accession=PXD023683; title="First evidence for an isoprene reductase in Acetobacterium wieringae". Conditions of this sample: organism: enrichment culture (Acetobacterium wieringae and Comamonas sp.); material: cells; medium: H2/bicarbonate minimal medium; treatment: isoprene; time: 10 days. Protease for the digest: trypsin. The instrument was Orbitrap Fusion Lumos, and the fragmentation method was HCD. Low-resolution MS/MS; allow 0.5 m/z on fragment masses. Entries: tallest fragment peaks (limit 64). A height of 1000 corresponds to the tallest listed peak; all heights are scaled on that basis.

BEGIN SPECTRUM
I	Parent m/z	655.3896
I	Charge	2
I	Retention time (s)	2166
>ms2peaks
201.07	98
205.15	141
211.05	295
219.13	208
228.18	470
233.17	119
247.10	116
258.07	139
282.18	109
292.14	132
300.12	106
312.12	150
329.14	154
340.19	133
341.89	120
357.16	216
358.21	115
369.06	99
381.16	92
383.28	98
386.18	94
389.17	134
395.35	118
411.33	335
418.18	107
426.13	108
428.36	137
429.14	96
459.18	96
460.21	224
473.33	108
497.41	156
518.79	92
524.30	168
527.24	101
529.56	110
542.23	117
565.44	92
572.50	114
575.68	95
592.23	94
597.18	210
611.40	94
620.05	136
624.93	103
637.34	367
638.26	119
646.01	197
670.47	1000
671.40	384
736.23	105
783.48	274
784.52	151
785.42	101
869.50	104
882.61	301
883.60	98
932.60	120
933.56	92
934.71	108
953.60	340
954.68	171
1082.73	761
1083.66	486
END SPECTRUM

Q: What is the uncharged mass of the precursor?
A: Taking the proton mass 1.00728 off the m/z and then multiplying by 2 gives 1308.765 Da.

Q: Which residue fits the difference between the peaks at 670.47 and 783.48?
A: A difference of 113.01 is observed; it matches leucine or isoleucine (L/I), residue mass 113.08.

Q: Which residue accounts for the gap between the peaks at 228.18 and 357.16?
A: Peak-to-peak difference 128.98; matches glutamate (E), residue mass 129.04.

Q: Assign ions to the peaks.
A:
- 228.18: b2
- 329.14: a3
- 340.19: b3-NH3
- 357.16: b3
- 389.17: y3
- 411.33: b4-NH3
- 428.36: b4
- 460.21: y4
- 527.24: b5
- 670.47: y6
- 671.40: y6 isotope
- 783.48: y7
- 784.52: y7 isotope
- 882.61: y8
- 883.60: y8 isotope
- 953.60: y9
- 954.68: y9 isotope
- 1082.73: y10
- 1083.66: y10 isotope

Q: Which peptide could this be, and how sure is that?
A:
1. VQEAVIPIALEK, probability 99%